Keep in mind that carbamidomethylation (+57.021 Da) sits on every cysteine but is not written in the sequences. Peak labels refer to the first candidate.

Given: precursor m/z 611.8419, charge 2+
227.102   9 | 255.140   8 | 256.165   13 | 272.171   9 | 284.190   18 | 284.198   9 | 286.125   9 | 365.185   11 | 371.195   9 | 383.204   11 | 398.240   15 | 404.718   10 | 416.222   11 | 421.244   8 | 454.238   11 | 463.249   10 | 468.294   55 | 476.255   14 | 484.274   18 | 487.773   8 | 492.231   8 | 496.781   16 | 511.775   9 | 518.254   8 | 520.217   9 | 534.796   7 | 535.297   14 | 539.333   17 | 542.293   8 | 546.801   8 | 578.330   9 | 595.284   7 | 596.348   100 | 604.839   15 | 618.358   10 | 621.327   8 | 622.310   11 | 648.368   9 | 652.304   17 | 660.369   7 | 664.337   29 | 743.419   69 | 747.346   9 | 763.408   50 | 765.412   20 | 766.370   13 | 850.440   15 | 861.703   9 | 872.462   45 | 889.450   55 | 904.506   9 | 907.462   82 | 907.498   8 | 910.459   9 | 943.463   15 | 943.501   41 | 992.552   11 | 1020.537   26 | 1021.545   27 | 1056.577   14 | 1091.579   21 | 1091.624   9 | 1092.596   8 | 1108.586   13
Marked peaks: 256.165 -> b3 +AAL, 398.240 -> b5 +AA, 535.297 -> b6 +H, 664.337 -> b7 +E, 763.408 -> b8 +V, 850.440 -> b9 +S, 907.462 -> b10 +G, 454.238 -> b10++, 1020.537 -> b11 +L, 1091.579 -> b12 +A, 889.450 -> b10-H2O, 992.552 -> a11, 1021.545 -> b11 M+1
Candidate sequences:
1) AALAAHEVSGLAL 99%
Precursor mass error: -2.0 ppm; Share of listed intensity explained: 32%; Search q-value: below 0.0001; Organism: Caulobacter vibrioides; Order not shown by the fragments: A1-L3

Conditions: In terms of species, the sample is from Caulobacter vibrioides NA1000. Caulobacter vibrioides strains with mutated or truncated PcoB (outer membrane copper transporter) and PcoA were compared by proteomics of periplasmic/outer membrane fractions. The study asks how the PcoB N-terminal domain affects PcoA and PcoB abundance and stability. Recorded for this sample: strain: NA1000; medium: PYE. Proteins were subjected to digestion with trypsin. The experiment used timsTOF Pro as its mass spectrometer.